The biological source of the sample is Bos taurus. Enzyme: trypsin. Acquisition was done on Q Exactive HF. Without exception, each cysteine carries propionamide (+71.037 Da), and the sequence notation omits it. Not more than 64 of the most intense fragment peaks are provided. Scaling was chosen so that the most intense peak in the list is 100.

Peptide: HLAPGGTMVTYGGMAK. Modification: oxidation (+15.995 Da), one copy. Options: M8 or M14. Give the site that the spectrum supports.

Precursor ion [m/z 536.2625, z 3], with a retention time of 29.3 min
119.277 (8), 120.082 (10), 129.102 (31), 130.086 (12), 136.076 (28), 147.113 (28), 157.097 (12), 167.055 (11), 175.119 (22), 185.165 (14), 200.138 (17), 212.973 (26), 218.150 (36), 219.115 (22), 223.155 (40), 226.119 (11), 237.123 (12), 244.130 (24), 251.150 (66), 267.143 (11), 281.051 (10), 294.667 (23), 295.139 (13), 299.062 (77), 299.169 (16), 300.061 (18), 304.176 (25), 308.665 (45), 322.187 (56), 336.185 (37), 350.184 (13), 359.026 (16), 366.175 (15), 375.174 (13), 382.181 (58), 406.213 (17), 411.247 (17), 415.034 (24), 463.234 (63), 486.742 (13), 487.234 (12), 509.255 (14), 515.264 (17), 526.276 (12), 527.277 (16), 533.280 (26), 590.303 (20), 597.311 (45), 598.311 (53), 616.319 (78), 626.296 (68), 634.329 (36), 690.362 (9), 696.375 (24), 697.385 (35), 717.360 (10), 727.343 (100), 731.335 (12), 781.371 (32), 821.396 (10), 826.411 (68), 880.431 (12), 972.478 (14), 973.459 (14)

A fit to y6 at 626.296, y7 at 727.343 and y8 at 826.411 is obtained with M8 and not with M14. The modification resides on M8; written in full, HLAPGGTM(ox)VTYGGMAK.

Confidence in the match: very high
Fragment assignments: {"y1": 147.113, "y2": 218.150, "y4": 406.213, "y5": 463.234, "y6": 626.296, "y7": 727.343, "y8": 826.411, "y9": 973.459, "y9^2": 487.234, "b2": 251.150, "b3": 322.187, "b6": 533.280, "b6^2": 267.143, "b7": 634.329, "b8": 781.371, "b9": 880.431, "y1-H2O": 129.102, "y1-NH3": 130.086, "y2-H2O": 200.138, "b3-H2O": 304.176, "b6-H2O": 515.264, "b7-H2O": 616.319, "b7-H2O^2": 308.665, "b8-H2O^2": 382.181, "a2": 223.155, "internal APG": 226.119, "imm. Y": 136.076}